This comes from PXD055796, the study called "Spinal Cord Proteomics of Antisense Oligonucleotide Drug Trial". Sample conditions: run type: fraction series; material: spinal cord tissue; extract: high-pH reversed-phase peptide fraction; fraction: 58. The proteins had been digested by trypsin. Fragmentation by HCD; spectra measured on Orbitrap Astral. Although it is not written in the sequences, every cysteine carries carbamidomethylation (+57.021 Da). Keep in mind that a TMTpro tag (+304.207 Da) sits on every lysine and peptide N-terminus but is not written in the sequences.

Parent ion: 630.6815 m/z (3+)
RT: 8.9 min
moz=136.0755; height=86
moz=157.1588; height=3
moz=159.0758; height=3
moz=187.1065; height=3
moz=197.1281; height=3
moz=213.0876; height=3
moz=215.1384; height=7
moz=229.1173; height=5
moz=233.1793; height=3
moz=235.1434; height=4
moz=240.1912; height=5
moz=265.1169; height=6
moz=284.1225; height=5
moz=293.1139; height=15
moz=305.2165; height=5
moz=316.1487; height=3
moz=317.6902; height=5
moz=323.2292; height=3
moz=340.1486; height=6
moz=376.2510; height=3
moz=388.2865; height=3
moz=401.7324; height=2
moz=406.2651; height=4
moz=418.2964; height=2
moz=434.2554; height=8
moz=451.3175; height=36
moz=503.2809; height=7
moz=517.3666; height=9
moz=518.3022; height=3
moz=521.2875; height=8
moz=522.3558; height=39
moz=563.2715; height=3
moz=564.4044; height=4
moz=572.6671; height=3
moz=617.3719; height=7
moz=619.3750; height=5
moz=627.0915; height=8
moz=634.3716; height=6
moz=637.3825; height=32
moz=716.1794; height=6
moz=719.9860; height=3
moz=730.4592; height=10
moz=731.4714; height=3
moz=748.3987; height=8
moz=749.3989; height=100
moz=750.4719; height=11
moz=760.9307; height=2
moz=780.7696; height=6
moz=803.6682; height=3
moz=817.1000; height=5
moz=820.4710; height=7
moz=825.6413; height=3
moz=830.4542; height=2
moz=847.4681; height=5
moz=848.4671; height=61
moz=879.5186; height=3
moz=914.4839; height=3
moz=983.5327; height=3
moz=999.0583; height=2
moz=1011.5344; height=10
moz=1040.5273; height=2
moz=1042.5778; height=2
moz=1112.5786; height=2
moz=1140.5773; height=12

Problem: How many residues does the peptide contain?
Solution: Residue count: 11.

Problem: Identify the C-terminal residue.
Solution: It is lysine (K).

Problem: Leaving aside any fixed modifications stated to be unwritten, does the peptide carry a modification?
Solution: No, there is none to report.

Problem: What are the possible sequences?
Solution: ESLDVYELDAK
Conf.: 0.99

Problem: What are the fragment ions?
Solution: 451.3175 is y1+, 522.3558 is y2+, 637.3825 is y3+, 750.4719 is y4+, 879.5186 is y5+, 1042.5778 is y6+, 434.2554 is b1+, 521.2875 is b2+, 634.3716 is b3+, 749.3989 is b4+, 848.4671 is b5+, 1011.5344 is b6+, 1140.5773 is b7+, 619.3750 is y3-H2O+, 503.2809 is b2-H2O+, 830.4542 is b5-H2O+, 406.2651 is a1+, 820.4710 is a5+, 983.5327 is a6+, 1112.5786 is a7+, 229.1173 is internal LD, 265.1169 is internal YE-CO, 293.1139 is internal YE, 316.1487 is internal SLD, 136.0755 is imm. Y, 305.2165 is cleaved tag

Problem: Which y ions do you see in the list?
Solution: y1, y2, y3, y4, y5 and y6.

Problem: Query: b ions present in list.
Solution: b1, b2, b3, b4, b5, b6 and b7.

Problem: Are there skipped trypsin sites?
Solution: The peptide contains none.